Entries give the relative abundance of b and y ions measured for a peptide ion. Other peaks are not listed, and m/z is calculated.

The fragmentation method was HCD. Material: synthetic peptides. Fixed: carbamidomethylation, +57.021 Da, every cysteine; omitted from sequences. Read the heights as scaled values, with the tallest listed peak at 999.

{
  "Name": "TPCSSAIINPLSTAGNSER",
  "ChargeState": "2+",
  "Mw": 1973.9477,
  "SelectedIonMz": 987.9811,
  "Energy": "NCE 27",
  "peak_mz": [175.119, 199.108, 359.138, 391.194, 446.170, 533.202, 562.258, 604.240, 633.295, 717.324, 734.343, 821.375, 830.408, 888.931, 934.459, 937.457, 944.451, 1031.512, 1145.555, 1154.587, 1241.620, 1258.639, 1371.723, 1442.760, 1529.792, 1616.824, 1776.854],
  "I": [51, 52, 51, 42, 89, 107, 110, 276, 120, 472, 152, 201, 322, 40, 33, 151, 255, 999, 957, 44, 41, 701, 323, 179, 147, 101, 51],
  "assignment": ["y_1", "b_2", "b_3", "y_3", "b_4", "b_5", "y_5", "b_6", "y_6", "b_7", "y_7", "y_8", "b_8", "y_17^2+", "y_9", "y_18^2+", "b_9", "y_10", "y_11", "b_11", "b_12", "y_12", "y_13", "y_14", "y_15", "y_16", "y_17"]
}

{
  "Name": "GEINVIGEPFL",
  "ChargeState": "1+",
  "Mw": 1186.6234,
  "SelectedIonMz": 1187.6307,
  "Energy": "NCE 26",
  "peak_mz": [187.071, 279.170, 300.155, 376.223, 414.198, 505.266, 513.267, 562.287, 626.351, 675.371, 683.372, 774.440, 812.415, 888.483, 909.468, 1001.567, 1056.536],
  "I": [18, 66, 66, 484, 83, 85, 631, 63, 398, 270, 124, 39, 999, 32, 39, 15, 96],
  "assignment": ["b_2", "y_2", "b_3", "y_3", "b_4", "y_4", "b_5", "y_5", "b_6", "y_6", "b_7", "y_7", "b_8", "y_8", "b_9", "y_9", "b_10"]
}

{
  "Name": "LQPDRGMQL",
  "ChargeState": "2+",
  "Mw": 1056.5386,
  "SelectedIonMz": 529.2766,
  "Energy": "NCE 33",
  "peak_mz": [132.102, 242.150, 408.705, 463.729, 472.735, 604.324, 798.393, 816.403],
  "I": [55, 170, 42, 33, 32, 31, 40, 999],
  "assignment": ["y_1", "b_2", "y_7^2+", "b_8^2+", "y_8^2+", "y_5", "b_7", "y_7"]
}

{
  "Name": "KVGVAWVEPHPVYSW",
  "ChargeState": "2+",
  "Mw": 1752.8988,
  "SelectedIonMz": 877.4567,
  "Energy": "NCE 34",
  "peak_mz": [205.097, 228.171, 285.192, 292.129, 384.261, 455.193, 455.298, 483.774, 552.303, 554.261, 600.830, 641.377, 650.364, 651.314, 731.896, 740.445, 775.412, 788.373, 869.488, 885.425, 966.541, 1014.468, 1103.600, 1113.536, 1299.616, 1370.653, 1526.743],
  "I": [373, 231, 139, 437, 246, 261, 238, 15, 774, 36, 243, 230, 314, 999, 104, 240, 52, 168, 610, 608, 175, 119, 584, 166, 120, 173, 57],
  "assignment": ["y_1", "b_2", "b_3", "y_2", "b_4", "y_3", "b_5", "b_9^2+", "b_10^2+", "y_4", "b_11^2+", "b_6", "b_12^2+", "y_5", "b_13^2+", "b_7", "b_14^2+", "y_6", "b_8", "y_7", "b_9", "y_8", "b_10", "y_9", "y_10", "y_11", "y_13"]
}

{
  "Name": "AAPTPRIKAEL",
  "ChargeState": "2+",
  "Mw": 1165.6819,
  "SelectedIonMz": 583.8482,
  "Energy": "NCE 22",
  "peak_mz": [132.102, 143.081, 240.134, 261.145, 332.182, 341.182, 413.761, 453.780, 460.277, 512.811, 518.301, 548.330, 573.361, 707.420, 826.515, 835.515, 906.552, 927.562, 1024.615],
  "I": [9, 38, 6, 11, 15, 15, 6, 14, 8, 999, 79, 52, 5, 4, 50, 32, 21, 14, 70],
  "assignment": ["y_1", "b_2", "b_3", "y_2", "y_3", "b_4", "y_7^2+", "b_9^2+", "y_4", "y_9^2+", "b_10^2+", "y_10^2+", "y_5", "b_7", "y_7", "b_8", "b_9", "y_8", "y_9"]
}

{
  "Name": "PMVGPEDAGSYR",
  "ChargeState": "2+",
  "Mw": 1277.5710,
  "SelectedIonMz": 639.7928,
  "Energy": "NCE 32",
  "peak_mz": [175.119, 229.101, 328.169, 338.182, 385.190, 425.214, 447.701, 476.212, 482.236, 482.243, 525.746, 553.273, 591.266, 611.286, 668.300, 726.313, 797.342, 797.350, 894.395, 951.417, 1050.485, 1181.526],
  "I": [43, 796, 154, 9, 70, 13, 164, 68, 69, 69, 31, 288, 12, 9, 128, 16, 59, 59, 367, 999, 653, 166],
  "assignment": ["y_1", "b_2", "b_3", "y_2", "b_4", "y_3", "y_8^2+", "y_9^2+", "y_4", "b_5", "y_10^2+", "y_5", "y_11^2+", "b_6", "y_6", "b_7", "y_7", "b_8", "y_8", "y_9", "y_10", "y_11"]
}

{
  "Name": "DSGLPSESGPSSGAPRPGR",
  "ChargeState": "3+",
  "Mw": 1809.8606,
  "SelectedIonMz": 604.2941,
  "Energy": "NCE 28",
  "peak_mz": [175.119, 203.066, 260.088, 329.193, 373.172, 470.225, 491.265, 519.776, 557.257, 563.292, 582.347, 627.813, 671.329, 719.855, 776.397, 804.908],
  "I": [2, 12, 120, 5, 62, 3, 14, 31, 2, 65, 2, 41, 64, 999, 6, 17],
  "assignment": ["y_1", "b_2", "b_3", "y_3", "b_4", "b_5", "y_10^2+", "y_11^2+", "b_6", "y_12^2+", "y_5", "y_13^2+", "y_14^2+", "y_15^2+", "y_16^2+", "y_17^2+"]
}

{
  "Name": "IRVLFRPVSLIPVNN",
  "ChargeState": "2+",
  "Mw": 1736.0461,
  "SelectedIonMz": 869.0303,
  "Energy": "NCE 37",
  "peak_mz": [133.061, 247.104, 270.192, 346.172, 443.225, 534.837, 591.380, 647.922, 696.448, 745.982, 785.514, 803.004, 1181.752, 1294.836, 1368.800, 1467.868],
  "I": [241, 891, 353, 93, 846, 418, 865, 999, 467, 313, 104, 552, 149, 252, 96, 143],
  "assignment": ["y_1", "y_2", "b_2", "y_3", "y_4", "b_9^2+", "b_10^2+", "b_11^2+", "b_12^2+", "b_13^2+", "b_6", "b_14^2+", "b_10", "b_11", "y_12", "y_13"]
}

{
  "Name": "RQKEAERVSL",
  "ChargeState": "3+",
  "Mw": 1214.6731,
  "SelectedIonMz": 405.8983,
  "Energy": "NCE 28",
  "peak_mz": [132.102, 207.135, 219.134, 271.656, 285.167, 307.174, 337.695, 371.696, 413.262, 449.746, 466.264, 474.303, 499.281, 542.305, 542.797, 603.346, 613.342, 674.383, 742.384, 803.426, 931.521],
  "I": [196, 19, 154, 450, 278, 120, 19, 16, 418, 275, 16, 147, 94, 72, 387, 394, 17, 999, 12, 254, 23],
  "assignment": ["y_1", "b_3^2+", "y_2", "b_4^2+", "b_2", "b_5^2+", "y_6^2+", "b_6^2+", "b_3", "b_7^2+", "y_8^2+", "y_4", "b_8^2+", "b_4", "b_9^2+", "y_5", "b_5", "y_6", "b_6", "y_7", "y_8"]
}

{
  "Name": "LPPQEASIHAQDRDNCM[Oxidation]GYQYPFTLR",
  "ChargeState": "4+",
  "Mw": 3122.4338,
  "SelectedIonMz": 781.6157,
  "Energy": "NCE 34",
  "peak_mz": [175.119, 211.144, 288.203, 317.190, 389.251, 398.721, 436.255, 536.319, 565.298, 633.372, 796.435, 896.736, 912.404, 918.911, 924.494, 939.422, 971.773, 976.425, 1040.454, 1075.973, 1087.557, 1144.502, 1201.044, 1244.560, 1280.079, 1344.600],
  "I": [227, 587, 52, 242, 90, 30, 12, 124, 13, 999, 354, 48, 111, 57, 242, 120, 308, 46, 78, 156, 44, 212, 33, 73, 45, 76],
  "assignment": ["y_1", "b_2", "y_2", "y_5^2+", "y_3", "y_6^2+", "b_4", "y_4", "b_5", "y_5", "y_6", "y_22^3+", "b_23^3+", "y_14^2+", "y_7", "y_23^3+", "y_24^3+", "y_15^2+", "y_16^2+", "y_17^2+", "y_8", "y_18^2+", "y_19^2+", "y_20^2+", "y_21^2+", "y_22^2+"]
}